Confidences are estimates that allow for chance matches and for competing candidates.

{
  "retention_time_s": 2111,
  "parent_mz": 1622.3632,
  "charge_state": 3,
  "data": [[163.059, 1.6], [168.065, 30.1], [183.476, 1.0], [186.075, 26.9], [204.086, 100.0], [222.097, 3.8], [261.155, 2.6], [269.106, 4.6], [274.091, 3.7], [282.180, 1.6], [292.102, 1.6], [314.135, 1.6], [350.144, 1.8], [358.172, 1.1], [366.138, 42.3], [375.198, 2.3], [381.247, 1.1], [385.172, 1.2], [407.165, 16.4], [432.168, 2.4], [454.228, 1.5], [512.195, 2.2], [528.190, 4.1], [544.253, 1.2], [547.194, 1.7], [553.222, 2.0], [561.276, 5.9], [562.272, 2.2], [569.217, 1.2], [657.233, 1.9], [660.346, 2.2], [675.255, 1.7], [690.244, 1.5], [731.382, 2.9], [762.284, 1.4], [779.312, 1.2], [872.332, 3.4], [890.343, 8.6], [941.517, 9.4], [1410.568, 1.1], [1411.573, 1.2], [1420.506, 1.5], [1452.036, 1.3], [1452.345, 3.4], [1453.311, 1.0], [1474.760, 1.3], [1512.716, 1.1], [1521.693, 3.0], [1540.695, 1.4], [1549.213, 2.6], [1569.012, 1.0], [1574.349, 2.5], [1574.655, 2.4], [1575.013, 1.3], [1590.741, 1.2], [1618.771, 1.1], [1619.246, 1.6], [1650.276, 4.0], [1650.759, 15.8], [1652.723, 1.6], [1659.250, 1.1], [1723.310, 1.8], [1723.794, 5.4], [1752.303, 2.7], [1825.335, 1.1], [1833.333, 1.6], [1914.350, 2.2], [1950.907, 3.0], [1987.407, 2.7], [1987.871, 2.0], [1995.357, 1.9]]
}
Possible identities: not identified
Neutral mass: 4864.068 Da

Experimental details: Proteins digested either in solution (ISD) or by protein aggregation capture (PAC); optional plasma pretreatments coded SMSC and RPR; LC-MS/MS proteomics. Protease used: trypsin. Fragmentation was carried out by HCD.